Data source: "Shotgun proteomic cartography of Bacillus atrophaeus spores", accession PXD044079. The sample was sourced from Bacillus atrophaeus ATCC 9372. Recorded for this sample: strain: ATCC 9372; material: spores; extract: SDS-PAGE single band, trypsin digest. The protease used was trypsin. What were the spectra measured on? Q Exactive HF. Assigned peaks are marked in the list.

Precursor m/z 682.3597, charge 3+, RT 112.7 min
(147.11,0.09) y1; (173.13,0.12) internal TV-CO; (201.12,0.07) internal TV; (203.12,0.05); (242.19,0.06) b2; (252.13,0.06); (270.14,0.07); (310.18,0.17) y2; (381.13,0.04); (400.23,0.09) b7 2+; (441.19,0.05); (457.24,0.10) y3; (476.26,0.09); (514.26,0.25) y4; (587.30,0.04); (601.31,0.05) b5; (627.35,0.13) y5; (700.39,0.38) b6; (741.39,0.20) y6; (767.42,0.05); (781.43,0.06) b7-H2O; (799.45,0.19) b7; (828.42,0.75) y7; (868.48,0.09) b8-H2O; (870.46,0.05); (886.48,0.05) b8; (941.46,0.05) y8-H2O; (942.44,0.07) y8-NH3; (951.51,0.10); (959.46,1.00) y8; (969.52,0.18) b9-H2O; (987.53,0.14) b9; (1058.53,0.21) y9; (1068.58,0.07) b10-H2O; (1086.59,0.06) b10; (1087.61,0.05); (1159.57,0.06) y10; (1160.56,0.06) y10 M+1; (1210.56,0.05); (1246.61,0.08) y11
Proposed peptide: LKEETVVSTVMSNLGFYK, probability 99%
Chemical formula: C92H149N21O29S | Precursor mass error: +1.1 ppm | Intensity explained: 87% | Bonds covered: 14 of 17 | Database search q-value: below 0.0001 | Precursor neutral mass: 2044.057 Da | Order taken from the database: L1-K2, E3-T5